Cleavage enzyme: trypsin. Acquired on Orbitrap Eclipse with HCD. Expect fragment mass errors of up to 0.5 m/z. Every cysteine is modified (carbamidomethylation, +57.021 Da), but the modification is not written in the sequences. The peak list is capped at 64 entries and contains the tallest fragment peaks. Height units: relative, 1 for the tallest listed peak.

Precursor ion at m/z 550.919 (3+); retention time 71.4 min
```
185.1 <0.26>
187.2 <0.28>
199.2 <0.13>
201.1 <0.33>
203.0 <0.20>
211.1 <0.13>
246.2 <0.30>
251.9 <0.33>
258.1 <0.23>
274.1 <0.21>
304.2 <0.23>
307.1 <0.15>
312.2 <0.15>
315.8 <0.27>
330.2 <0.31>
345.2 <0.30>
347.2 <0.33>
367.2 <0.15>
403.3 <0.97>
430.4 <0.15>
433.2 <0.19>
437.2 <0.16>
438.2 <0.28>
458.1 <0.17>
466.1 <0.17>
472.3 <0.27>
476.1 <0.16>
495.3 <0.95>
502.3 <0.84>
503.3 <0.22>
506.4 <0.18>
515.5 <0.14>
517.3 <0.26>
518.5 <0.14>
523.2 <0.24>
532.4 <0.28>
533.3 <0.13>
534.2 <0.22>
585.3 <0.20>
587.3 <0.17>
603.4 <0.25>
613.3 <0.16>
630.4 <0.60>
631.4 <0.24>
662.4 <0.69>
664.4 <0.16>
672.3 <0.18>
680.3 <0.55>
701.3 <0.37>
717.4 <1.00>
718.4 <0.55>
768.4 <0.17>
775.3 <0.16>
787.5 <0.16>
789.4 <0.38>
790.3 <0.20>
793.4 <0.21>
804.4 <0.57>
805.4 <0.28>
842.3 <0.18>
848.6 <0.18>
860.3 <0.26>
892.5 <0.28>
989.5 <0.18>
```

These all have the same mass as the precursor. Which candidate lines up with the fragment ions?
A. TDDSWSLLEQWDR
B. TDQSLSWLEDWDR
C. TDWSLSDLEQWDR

TDWSLSDLEQWDR, listed as C. The counts of b and y ions that match are 5 for A, 4 for B and 7 for C.

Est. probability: 98%
Assignments: 403.3 is b7++ or b3+, 472.3 is b4-H2O+ or y7-H2O++, 603.4 is b5+, 585.3 is b5-H2O+, 672.3 is b11-H2O++ or b6-H2O+, 775.3 is y12++, 476.1 is y3+, 367.2 is y5++, 199.2 is b2-H2O+